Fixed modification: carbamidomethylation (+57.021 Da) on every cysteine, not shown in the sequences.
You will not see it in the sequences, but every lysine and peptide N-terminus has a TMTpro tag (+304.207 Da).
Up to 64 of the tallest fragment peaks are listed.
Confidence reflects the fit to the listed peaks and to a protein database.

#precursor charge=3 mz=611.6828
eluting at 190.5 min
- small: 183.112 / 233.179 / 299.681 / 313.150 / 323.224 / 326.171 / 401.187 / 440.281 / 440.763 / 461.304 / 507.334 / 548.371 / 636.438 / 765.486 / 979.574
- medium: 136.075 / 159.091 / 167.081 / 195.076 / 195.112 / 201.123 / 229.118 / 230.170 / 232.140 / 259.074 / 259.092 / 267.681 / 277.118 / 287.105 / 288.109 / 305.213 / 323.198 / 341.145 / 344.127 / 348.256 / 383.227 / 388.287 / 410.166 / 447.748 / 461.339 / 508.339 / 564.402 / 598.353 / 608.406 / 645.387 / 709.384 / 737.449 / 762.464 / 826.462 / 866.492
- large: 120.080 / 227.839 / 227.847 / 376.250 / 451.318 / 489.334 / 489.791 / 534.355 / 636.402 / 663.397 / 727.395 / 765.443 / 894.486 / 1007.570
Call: AIFEELVEM[+15.9949]K, probability 0.99
Modifications: oxidation on M9 | Elemental formula: C71[13C]14H139N13[15N]4O24S | Theoretical neutral mass: 1832.0251 Da | Intensity explained: 71% | Cleavages seen: 9 of 9 | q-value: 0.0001 | Protein's organism: Homo sapiens | Observed mass: 1832.027 Da | Order not shown by the fragments: none
Matched peaks: imm(F) = 120.080, internal-VE-CO = 201.123, internal-VE = 229.118, internal-EE = 259.092, y2-CH4SO++ = 267.681, internal-FE = 277.118, y2++ = 299.681, tag ion = 305.213, a1 = 348.256, b1 = 376.250, y1 = 451.318, a2 = 461.339, b2 = 489.334, y2-CH4SO = 534.355, y2 = 598.353, a3 = 608.406, b3 = 636.402, y3-CH4SO = 663.397, y3-H2O = 709.384, y3 = 727.395, a4 = 737.449, y4-CH4SO = 762.464, b4 = 765.443, y4 = 826.462, a5 = 866.492, b5 = 894.486, a6 = 979.574, b6 = 1007.570

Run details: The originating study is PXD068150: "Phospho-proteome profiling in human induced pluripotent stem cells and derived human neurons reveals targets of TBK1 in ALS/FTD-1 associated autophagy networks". The sample originates from Homo sapiens. Conditions of this sample: method: TMTpro 18-plex, Orbitrap HCD MS2. The protease here was trypsin. Spectra were acquired by HCD fragmentation.